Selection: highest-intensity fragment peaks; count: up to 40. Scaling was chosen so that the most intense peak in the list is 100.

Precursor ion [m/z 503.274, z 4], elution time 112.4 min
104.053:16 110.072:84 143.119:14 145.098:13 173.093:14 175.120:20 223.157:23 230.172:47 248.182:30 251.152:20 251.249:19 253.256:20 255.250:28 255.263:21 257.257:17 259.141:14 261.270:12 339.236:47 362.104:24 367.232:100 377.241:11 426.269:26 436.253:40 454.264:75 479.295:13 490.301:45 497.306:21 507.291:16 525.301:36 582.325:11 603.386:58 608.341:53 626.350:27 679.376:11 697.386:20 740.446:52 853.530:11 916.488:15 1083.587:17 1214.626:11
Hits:
#1 [TMT6plex]-HSATAVMDDLHITLTR [0.99]
Modifications: a TMT 6/10/11-plex tag on the N-terminus | Calculated mass: 2009.0567 Da | Intensity explained: 82% | Bonds covered: 12 of 15
Assigned peaks:
  367.232 b1
  110.072 immonium H
  454.264 b2
  603.386 y5
  608.341 b4-H2O
  740.446 y6
  339.236 a1
  230.172 cleaved tag
  490.301 y4
  436.253 b2-H2O
  525.301 b3
  626.350 b4
  426.269 a2
  362.104 int MDD
  223.157 int LH-CO
  497.306 a3
  175.120 y1
  251.152 int LH
  697.386 b5
  1083.587 y9
  104.053 immonium M
  507.291 b3-H2O
  173.093 int AT
  259.141 y2-NH3
  145.098 int AT-CO
  1214.626 y10
  679.376 b5-H2O
  853.530 y7

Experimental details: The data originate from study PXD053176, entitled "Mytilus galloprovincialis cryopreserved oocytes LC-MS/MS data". The origin of the sample is Mytilus galloprovincialis. The sample was digested using trypsin. Which instrument? LTQ Orbitrap Elite.